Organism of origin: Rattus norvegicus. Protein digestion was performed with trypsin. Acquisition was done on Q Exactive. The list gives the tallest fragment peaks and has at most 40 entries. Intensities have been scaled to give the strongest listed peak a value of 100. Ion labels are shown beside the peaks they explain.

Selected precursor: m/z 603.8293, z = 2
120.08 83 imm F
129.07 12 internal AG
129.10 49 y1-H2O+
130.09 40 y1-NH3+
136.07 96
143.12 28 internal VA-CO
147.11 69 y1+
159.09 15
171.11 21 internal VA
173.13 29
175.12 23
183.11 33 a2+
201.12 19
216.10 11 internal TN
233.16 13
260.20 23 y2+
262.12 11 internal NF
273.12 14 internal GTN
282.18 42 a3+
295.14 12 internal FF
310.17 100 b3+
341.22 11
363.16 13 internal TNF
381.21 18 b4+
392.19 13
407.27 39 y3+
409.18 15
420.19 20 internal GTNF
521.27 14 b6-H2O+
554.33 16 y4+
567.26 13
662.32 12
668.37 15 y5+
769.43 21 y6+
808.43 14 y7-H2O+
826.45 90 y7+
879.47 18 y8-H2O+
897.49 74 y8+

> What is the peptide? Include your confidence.
(-17.03)-QVVAGTNFFIK (99%)

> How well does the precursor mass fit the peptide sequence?
The calculated m/z comes out at 603.8295, for an error of -0.3 ppm.

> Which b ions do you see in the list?
b3 and b4.

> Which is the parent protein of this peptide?
Cystatin-B (Cstb, P01041), residues 46 to 56.

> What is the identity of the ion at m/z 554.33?
The annotation at m/z 554.33 is y4+, which stands for the last 4 residues (FFIK), charge 1+.